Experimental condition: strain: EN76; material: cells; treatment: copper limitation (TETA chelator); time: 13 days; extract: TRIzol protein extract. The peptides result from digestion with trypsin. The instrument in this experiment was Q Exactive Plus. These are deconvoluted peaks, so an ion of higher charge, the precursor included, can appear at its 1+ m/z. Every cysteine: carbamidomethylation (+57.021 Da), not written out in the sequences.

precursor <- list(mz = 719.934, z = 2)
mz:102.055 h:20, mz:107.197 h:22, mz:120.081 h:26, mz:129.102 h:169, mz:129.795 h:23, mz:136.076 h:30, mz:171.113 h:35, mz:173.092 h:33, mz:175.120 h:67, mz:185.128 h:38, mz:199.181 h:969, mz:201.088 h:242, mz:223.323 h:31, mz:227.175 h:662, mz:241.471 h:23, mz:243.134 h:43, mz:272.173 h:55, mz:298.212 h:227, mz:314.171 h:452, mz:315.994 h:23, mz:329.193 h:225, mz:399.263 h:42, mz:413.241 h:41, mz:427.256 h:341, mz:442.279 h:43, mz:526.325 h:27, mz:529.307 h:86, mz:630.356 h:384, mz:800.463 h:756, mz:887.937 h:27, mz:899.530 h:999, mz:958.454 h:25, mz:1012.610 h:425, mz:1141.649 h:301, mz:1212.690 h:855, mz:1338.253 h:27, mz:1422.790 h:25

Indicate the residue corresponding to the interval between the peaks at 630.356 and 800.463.
Here the gap is 170.107, a match for lysine (K) with acetylation with its residue mass of 170.106.

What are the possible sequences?
- LIAEIVK[Acetyl]TSLGPR, fairly high, 90%

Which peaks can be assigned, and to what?
899.530: y_8; 199.181: a_2; 1212.690: y_11; 800.463: y_7; 227.175: b_2; 314.171: int. IAE; 1012.610: y_9; 630.356: y_6; 427.256: b_4; 1141.649: y_10; 201.088: int. AE; 298.212: b_3; 329.193: y_3; 529.307: y_5; 175.120: y_1; 272.173: y_2; 442.279: y_4; 243.134: int. EI; 399.263: a_4; 413.241: int. AEIV; 185.128: int. IA; 171.113: int. LG; 173.092: int. AE-CO; 102.055: Imm-E

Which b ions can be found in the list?
b2, b3 and b4.